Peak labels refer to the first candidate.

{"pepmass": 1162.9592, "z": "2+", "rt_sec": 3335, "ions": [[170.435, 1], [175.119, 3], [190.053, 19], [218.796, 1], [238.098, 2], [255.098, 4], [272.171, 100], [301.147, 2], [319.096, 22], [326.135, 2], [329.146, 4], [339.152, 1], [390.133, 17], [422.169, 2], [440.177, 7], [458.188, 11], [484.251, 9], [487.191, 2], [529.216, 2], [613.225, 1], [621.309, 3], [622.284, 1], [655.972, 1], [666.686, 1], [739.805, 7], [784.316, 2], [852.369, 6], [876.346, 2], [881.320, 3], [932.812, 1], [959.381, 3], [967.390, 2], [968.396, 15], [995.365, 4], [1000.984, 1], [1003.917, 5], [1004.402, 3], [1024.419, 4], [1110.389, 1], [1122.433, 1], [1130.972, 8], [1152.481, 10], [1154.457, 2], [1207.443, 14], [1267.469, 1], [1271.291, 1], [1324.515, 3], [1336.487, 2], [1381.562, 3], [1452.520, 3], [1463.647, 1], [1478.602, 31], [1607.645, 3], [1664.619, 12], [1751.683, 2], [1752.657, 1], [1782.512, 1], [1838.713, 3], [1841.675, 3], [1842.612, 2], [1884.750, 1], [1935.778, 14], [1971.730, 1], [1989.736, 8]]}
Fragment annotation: y1 +R (175.12), y2 +P (272.17), y4 +PD (484.25), y5 +H (621.31), y7 +C(+57.02)A (852.37), y8 +D (967.39), y9 +G (1024.42), y11 +GA (1152.48), y13 +GD (1324.52), y14 +G (1381.56), y15 +P (1478.60), y15²⁺ (739.81), y16 +E (1607.65), y18 +GS (1751.68), y18²⁺ (876.35), y19 +S (1838.71), y20 +P (1935.78), y20²⁺ (968.40), y21²⁺ +A (1003.92), b1 +(+42.01)-M(+15.99) (190.05), b2 +E (319.10), b3 +A (390.13), b4 +P (487.19), b19 (1841.68), y20-H2O²⁺ (959.38), b2-CH4SO (255.10), b3-CH4SO (326.14), b6-H2O (613.23), b21-CH4SO (1989.74), prec-NH3²⁺ (1154.46), int(PSGS) (329.15), int(PSGSE) (458.19)
Ranked matches:
1. (+42.01)-M(+15.99)EAPSGSEPGGDGAGDC(+57.02)AHPDPR (almost certain)
Calculated monoisotopic mass: 2323.9070 Da; Precursor mass error: -1.4 ppm; Organism: Homo sapiens

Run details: This one is from Homo sapiens. The protease here was trypsin. Fragmentation technique: HCD.